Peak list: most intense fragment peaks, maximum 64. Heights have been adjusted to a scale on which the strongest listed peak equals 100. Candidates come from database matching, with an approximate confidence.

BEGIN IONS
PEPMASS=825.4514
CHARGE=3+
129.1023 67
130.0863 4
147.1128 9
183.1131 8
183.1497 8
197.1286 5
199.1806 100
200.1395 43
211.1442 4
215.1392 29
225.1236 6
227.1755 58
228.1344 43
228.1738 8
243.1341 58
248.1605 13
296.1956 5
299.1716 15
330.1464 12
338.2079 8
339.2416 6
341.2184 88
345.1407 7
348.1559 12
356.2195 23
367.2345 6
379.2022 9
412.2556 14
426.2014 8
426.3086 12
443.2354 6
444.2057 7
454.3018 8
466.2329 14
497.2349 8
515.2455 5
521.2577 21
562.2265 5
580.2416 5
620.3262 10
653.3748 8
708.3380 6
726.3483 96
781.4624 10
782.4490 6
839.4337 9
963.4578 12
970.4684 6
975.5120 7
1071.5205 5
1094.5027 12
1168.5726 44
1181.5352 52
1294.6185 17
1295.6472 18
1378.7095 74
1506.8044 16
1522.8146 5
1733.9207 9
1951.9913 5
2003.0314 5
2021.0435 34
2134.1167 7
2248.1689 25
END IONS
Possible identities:
  ILNIASEAGVKPLPTMIPYSMTK (confident)
Elemental formula: C112H188N26O32S2 | Calculated mass: 2473.3324 Da | Precursor error: -0.0 ppm | Protein match: Uncharacterized oxidoreductase YvrD (yvrD, O34782) | Location: 136-158 | Protein's organism: Bacillus subtilis | Neutral mass: 2473.332 Da | Stretches of unproven order: S6-E7, A8-V10, P12-L13, P18-Y19
Ion assignments: 129.1023 [y1-H2O] | 130.0863 [y1-NH3] | 147.1128 [y1] | 183.1497 [int. PL-CO] | 199.1806 [a2] | 200.1395 [int. LN-CO] | 211.1442 [int. PL] | 227.1755 [b2] | 228.1344 [int. LN] | 248.1605 [y2] | 299.1716 [int. NIA] | 330.1464 [int. PTM] | 339.2416 [int. KPL] | 341.2184 [b3] | 345.1407 [int. SEAG] | 348.1559 [int. PYS] | 379.2022 [y3] | 412.2556 [int. LNIA] | 426.3086 [a4] | 443.2354 [int. LPTM] | 454.3018 [b4] | 466.2329 [y4] | 580.2416 [int. PYSMT] | 708.3380 [y6-H2O] | 726.3483 [y6] | 839.4337 [y7] | 970.4684 [y8] | 975.5120 [y18²⁺] | 1071.5205 [y9] | 1168.5726 [y10] | 1378.7095 [y12] | 1506.8044 [y13] | 1733.9207 [y16] | 2003.0314 [y19-H2O] | 2021.0435 [y19] | 2134.1167 [y20] | 2248.1689 [y21]

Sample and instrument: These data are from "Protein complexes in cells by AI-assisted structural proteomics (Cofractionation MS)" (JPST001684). Origin (species): Bacillus subtilis subsp. subtilis str. 168. Sample details: strain: 168. The peptides result from digestion with trypsin. Instrument | Q Exactive.